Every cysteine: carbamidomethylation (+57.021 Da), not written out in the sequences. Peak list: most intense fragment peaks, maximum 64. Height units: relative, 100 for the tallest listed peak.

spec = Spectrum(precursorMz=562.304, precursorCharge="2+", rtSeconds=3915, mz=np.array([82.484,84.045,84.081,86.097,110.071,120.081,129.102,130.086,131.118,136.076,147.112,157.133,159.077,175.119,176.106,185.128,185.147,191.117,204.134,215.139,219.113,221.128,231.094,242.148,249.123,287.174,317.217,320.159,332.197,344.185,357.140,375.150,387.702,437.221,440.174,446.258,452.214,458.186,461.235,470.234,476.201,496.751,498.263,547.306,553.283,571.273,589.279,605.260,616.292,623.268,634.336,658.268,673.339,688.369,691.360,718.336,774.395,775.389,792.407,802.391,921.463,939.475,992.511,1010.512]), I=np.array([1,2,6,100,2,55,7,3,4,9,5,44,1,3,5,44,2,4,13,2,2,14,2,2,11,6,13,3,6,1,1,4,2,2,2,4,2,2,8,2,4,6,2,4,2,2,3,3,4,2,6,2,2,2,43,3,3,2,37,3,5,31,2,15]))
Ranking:
- IAFTGSTEIGK, near certain, 99%
Monoisotopic mass: 1122.5921 Da
Share of listed intensity explained: 86%
Bond coverage: 10 of 10
Taxon: Bacillus atrophaeus
Annotated peaks: y1 = 147.112, y2 = 204.134, y3 = 317.217, y4 = 446.258, y5 = 547.306, y6 = 634.336, y7 = 691.360, y8 = 792.407, y9 = 939.475, y10 = 1010.512, b2 = 185.128, b3 = 332.197, y1-H2O = 129.102, y1-NH3 = 130.086, y8-H2O = 774.395, y8-NH3 = 775.389, y8-H2O++ = 387.702, y9-H2O = 921.463, y9-H2O++ = 461.235, y10-H2O = 992.511, y10-H2O++ = 496.751, a2 = 157.133, internal TG = 159.077, internal AF-CO = 191.117, internal AF = 219.113, internal FT-CO = 221.128, internal FT = 249.123, internal AFT = 320.159, internal GSTE = 375.150, imm(E-H2O) = 84.045, imm(K-NH3) = 84.081, imm(L/I) = 86.097, imm(F) = 120.081

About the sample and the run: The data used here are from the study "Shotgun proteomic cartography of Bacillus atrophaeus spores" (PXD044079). The sample was taken from Bacillus atrophaeus ATCC 9372. Experimental condition: strain: ATCC 9372; material: spores; extract: SDS-PAGE single band, trypsin digest. The digest was prepared with trypsin. Instrument of acquisition: Q Exactive HF.